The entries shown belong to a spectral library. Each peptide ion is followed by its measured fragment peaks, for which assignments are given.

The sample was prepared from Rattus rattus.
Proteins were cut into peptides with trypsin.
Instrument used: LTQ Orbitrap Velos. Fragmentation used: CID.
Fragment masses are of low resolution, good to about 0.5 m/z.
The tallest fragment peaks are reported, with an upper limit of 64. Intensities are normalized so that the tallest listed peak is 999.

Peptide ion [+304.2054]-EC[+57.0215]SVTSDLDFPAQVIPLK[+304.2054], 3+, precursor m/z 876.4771
297.3 61
396.3 45
434.3 15
451.4 72 y1
481.3 18
509.4 63
510.4 28
564.4 44 y2
579.4 16
585.6 92 y8^2+
634.3 31
643.5 14
656.5 33 b9^2+
659.1 40 y9^2+
660.5 37
661.5 884 y3
662.5 219 y3 isotope
663.5 25
747.5 17
773.6 18
774.6 367 y4
775.6 112 y4 isotope
776.6 21
778.6 16
780.5 45 b4
781.5 15 b4 isotope
795.5 33
796.6 15
813.9 18
840.6 22
848.6 14
881.4 24 b5
908.6 14
918.8 49
919.7 17
927.8 999 b14^2+
928.6 181
933.6 19
934.6 15
942.0 20
968.6 17
975.3 36
984.3 369 b15^2+
985.1 85
1001.7 22 y6
1002.8 16 y6 isotope
1032.8 28 b16^2+
1033.7 16
1072.7 18 y7
1083.6 21 b7
1162.3 43
1163.3 24
1169.8 45 y8
1170.8 28 y8 isotope
1196.5 25
1197.5 17
1205.4 26
1311.6 84 b9
1312.6 37 b9 isotope
1457.7 17
1458.6 311 b10
1459.6 205 b10 isotope
1460.6 59
1626.7 14
Estimated confidence: 99%

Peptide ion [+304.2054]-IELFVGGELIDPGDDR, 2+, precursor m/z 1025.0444
290.2 503 y2
291.3 50
305.3 16
371.3 38
385.3 24
386.3 48
418.3 50 b1
547.5 142 b2
559.3 577 y5
560.1 137 y5 isotope
632.6 34 a3
660.5 51 b3
674.3 50 y6
779.6 16 a4
780.9 107
807.5 38 b4
846.6 67
906.9 128
1143.8 120
1149.5 71
1150.8 114
1242.9 28
1247.5 27
1262.8 35 b9
1375.8 33 b10
1390.0 38
1490.1 242
1491.0 999 b11
1491.9 510 b11 isotope
1503.8 101
1533.8 48
1614.9 113 y15-NH3
1746.0 147
1761.0 47
Estimated confidence: 99%

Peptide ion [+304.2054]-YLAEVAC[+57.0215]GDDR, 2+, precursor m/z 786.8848
290.2 362 y2
291.2 35
304.3 34
305.2 46
440.4 197 a1
441.3 36
451.5 69
467.3 99
468.3 649 b1
469.3 69 b1 isotope
553.4 99 a2
566.3 47
580.4 66
581.4 360 b2
582.4 70 b2 isotope
605.3 37 y5-NH3
622.2 113 y5
623.3 38 y5 isotope
652.5 247 b3
653.4 58 b3 isotope
673.5 41
693.4 253 y6
694.4 60 y6 isotope
708.5 105
709.6 57
732.6 43
753.6 92 a4
754.7 93
792.4 187 y7
793.4 75 y7 isotope
864.5 133
865.6 95
880.6 212 b5
881.6 78 b5 isotope
903.4 91 y8-H2O
921.4 267 y8
922.4 120 y8 isotope
951.5 158 b6
952.7 73 b6 isotope
975.5 39 y9-NH3
992.5 637 y9
993.5 238 y9 isotope
1105.5 744 y10
1106.5 355 y10 isotope
1111.7 50 b7
1250.7 40
1268.6 999
1269.6 580
1282.6 35
1283.6 376 b9
1284.6 245 b9 isotope
1352.6 58
1353.5 68
1354.6 145
1355.6 93
1398.6 127 b10
1399.6 83 b10 isotope
1426.7 51
1427.6 42
1428.6 56
1429.7 39
1430.6 64
1431.6 40
1432.7 34
Estimated confidence: 99%

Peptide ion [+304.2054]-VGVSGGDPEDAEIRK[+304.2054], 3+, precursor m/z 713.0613
305.3 20
335.3 20
360.9 37 y3^2+
376.4 37 a1
404.3 124 b1
405.3 19 b1 isotope
451.3 56 y1
461.0 205 y5^2+
462.1 20
491.3 42
518.4 55 y6^2+
532.4 22 a3
560.4 67 b3
590.4 18
598.3 20
607.5 17 y2
616.5 22
622.5 24
631.5 999 y8^2+
632.5 126
647.5 29 b4
659.3 18
660.2 31
680.8 25
681.5 18
683.4 17
720.6 28 y3
746.2 39 y11^2+
748.6 18
789.7 83 y12^2+
853.2 33
858.6 19
867.7 233 y14^2+
868.6 41
875.5 32
876.5 468 b7
877.6 164 b7 isotope
878.5 36
908.3 26
917.2 280
918.1 63
920.7 49 y5
921.6 18 y5 isotope
934.6 35
957.5 68
958.7 55
959.8 56
960.5 25
961.2 21
988.2 46
989.3 38
995.9 24
996.8 36
997.9 31
998.8 35
1035.7 18
1043.5 23
1102.7 23 b9
1120.7 45
1121.7 19
1217.6 58 b10
1218.6 26 b10 isotope
1261.7 42 y8
1262.7 28 y8 isotope
Estimated confidence: 99%

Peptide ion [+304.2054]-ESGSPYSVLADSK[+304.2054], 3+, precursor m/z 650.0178
201.2 39
219.2 45
221.3 26
300.3 30
305.3 26
330.4 27
419.4 55 y5^2+
433.3 43 y1-H2O
434.4 108 b1
435.3 43 b1 isotope
451.4 347 y1
452.4 40 y1 isotope
463.5 36 b6^2+
497.8 195 b7-H2O^2+
502.3 42
506.6 59
520.3 60
521.3 35
533.3 49
537.4 32
538.4 440 y2
539.4 54 y2 isotope
542.4 33
547.4 999 b8-H2O^2+
548.3 25
556.4 242 b8^2+
578.3 25 b3
603.7 55
604.4 27
613.0 532 b9^2+
614.0 31
617.4 43
618.4 29
619.4 33
653.5 218 y3
654.4 58 y3 isotope
665.4 115 b4
666.4 27 b4 isotope
705.8 40
706.5 149
707.5 26
723.6 37
724.5 584 y4
725.5 119 y4 isotope
749.6 394 b12^2+
750.5 28
791.3 29
819.5 51 y5-H2O
822.7 270
837.5 167 y5
838.5 41 y5 isotope
863.7 26
864.7 54
865.7 115
925.5 81 b6
994.6 206 b7-H2O
995.5 55 b7-H2O isotope
1012.5 75 b7
1013.6 26 b7 isotope
1111.6 296 b8
1112.6 140 b8 isotope
1224.7 39 b9
1295.7 35 b10
1296.7 28 b10 isotope
Estimated confidence: 99%

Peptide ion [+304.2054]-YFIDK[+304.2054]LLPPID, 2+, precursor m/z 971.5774
308.4 33
326.2 20 y3-H2O
344.3 59 y3
423.2 23 y4-H2O
440.2 20 a1
441.3 660 y4
442.3 105 y4 isotope
468.3 55 b1
554.4 20
587.4 17 a2
615.4 50 b2
638.3 48
639.0 31
659.4 51
660.5 15
680.9 32
681.6 18
695.1 184 b6^2+
728.5 41 b3
729.7 18 b3 isotope
737.6 54
751.7 520 b7^2+
774.8 22
800.0 59 b8^2+
800.6 30
842.8 30
843.6 169 b4
844.5 64 b4 isotope
891.1 20
905.4 114 b10^2+
914.8 14
1031.9 18
1034.7 27
1066.7 15
1099.7 112 y7
1100.7 40 y7 isotope
1105.6 14
1170.8 15
1180.0 15
1197.8 78 y8-NH3
1198.8 34 y8-NH3 isotope
1214.7 46 y8
1275.8 22 b5
1276.8 25
1281.8 19
1282.7 27
1283.7 55
1284.8 26
1301.9 15
1387.9 13
1388.9 122 b6
1389.9 40 b6 isotope
1473.9 40 a7
1474.9 59 y10
1475.9 16 y10 isotope
1500.9 104
1501.9 999 b7
1502.9 535 b7 isotope
1637.0 18
1637.9 91
1638.9 63
1723.0 16
1723.9 35
1724.9 21
Estimated confidence: 99%